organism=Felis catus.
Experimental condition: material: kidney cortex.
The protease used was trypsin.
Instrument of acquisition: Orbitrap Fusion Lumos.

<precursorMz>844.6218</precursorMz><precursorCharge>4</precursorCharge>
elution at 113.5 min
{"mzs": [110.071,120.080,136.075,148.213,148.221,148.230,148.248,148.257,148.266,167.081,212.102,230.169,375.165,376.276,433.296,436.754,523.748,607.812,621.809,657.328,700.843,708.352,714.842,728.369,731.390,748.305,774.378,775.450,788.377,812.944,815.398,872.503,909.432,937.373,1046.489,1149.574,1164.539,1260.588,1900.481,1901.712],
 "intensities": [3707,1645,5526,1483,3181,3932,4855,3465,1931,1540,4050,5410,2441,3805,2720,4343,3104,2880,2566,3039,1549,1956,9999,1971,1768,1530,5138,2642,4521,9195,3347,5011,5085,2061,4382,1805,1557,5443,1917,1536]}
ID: (+229.16)-DGPM(+15.99)C(+57.02)MVDNQGGAPNYYPNSFSAPQEQR (confidence 0.40); (+229.16)-DGPMC(+57.02)M(+15.99)VDNQGGAPNYYPNSFSAPQEQR (confidence 0.15)
Too few site-determining ions to place the modification firmly.
Measured neutral mass: 3374.458 Da
Ion assignments (best match): 136.075 [immonium Y], 1260.588 [y11], 230.169 [intact tag], 815.398 [y7], 657.328 [y5], 937.373 [b6], 728.369 [y6], 120.080 [immonium F]